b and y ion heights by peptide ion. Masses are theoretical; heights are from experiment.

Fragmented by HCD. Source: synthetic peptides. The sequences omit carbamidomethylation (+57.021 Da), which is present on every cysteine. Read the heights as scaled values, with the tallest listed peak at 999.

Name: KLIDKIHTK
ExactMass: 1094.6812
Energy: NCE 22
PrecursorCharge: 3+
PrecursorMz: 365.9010
peak_list:
  147.1128: 62  # y1
  193.1133: 94  # y3++
  248.1605: 94  # y2
  249.6554: 94  # y4++
  313.7029: 156  # y5++
  356.2418: 31  # b6++
  371.2163: 62  # y6++
  385.2194: 219  # y3
  424.7713: 62  # b7++
  427.7584: 500  # y7++
  470.2973: 125  # b4
  475.2951: 250  # b8++
  484.3004: 999  # y8++
  498.3035: 94  # y4
  598.3923: 94  # b5
  626.3984: 31  # y5
  741.4254: 156  # y6

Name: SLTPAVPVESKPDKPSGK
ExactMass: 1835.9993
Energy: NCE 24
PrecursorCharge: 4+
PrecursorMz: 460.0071
peak_list:
  147.1128: 10  # y1
  194.6132: 10  # y4++
  201.1234: 300  # b2
  302.1711: 170  # b3
  364.7005: 40  # y7++
  388.2191: 40  # y4
  423.5663: 729  # y12+++
  456.5891: 30  # y13+++
  470.2609: 150  # b5
  472.2640: 70  # y9++
  512.6191: 889  # y15+++
  516.3140: 30  # y5
  536.7853: 200  # y10++
  546.3017: 450  # y16+++
  569.3293: 40  # b6
  586.3195: 140  # y11++
  634.8459: 999  # y12++
  684.3801: 100  # y13++
  719.8986: 120  # y14++
  728.3937: 130  # y7
  768.4250: 20  # y15++

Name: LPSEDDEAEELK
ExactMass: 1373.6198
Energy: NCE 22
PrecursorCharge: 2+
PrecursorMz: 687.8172
peak_list:
  147.1128: 40  # y1
  211.1441: 100  # b2
  260.1969: 90  # y2
  298.1761: 20  # b3
  389.2395: 30  # y3
  427.2187: 30  # b4
  518.2820: 10  # y4
  542.2457: 20  # b5
  582.7488: 40  # y10++
  589.3192: 30  # y5
  631.2751: 999  # y11++
  657.2726: 20  # b6
  718.3618: 40  # y6
  786.3152: 20  # b7
  833.3887: 40  # y7
  948.4156: 70  # y8
  986.3949: 30  # b9
  1077.4583: 40  # y9
  1115.4375: 70  # b10
  1164.4902: 200  # y10
  1228.5216: 20  # b11
  1261.5431: 40  # y11

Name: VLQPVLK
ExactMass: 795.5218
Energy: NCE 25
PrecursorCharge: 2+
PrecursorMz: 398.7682
peak_list:
  147.1128: 96  # y1
  213.1598: 584  # b2
  260.1969: 170  # y2
  292.6920: 32  # y5++
  341.2183: 128  # b3
  349.2340: 138  # y6++
  359.2653: 42  # y3
  438.2711: 53  # b4
  456.3181: 999  # y4
  537.3395: 21  # b5
  584.3766: 935  # y5
  697.4607: 755  # y6

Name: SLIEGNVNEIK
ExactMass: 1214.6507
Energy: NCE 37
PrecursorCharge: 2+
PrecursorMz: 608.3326
peak_list:
  147.1128: 170  # y1
  201.1234: 999  # b2
  260.1969: 160  # y2
  314.2074: 100  # b3
  389.2395: 90  # y3
  503.2824: 340  # y4
  602.3508: 150  # y5
  716.3937: 80  # y6
  773.4152: 739  # y7
  902.4578: 749  # y8
  1015.5419: 330  # y9

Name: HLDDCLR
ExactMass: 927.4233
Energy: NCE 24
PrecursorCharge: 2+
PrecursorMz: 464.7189
peak_list:
  175.1190: 70  # y1
  251.1503: 559  # b2
  288.2030: 10  # y2
  366.1772: 40  # b3
  448.2337: 170  # y3
  481.2041: 80  # b4
  563.2606: 150  # y4
  641.2348: 30  # b5
  678.2875: 999  # y5
  754.3188: 40  # b6
  791.3716: 699  # y6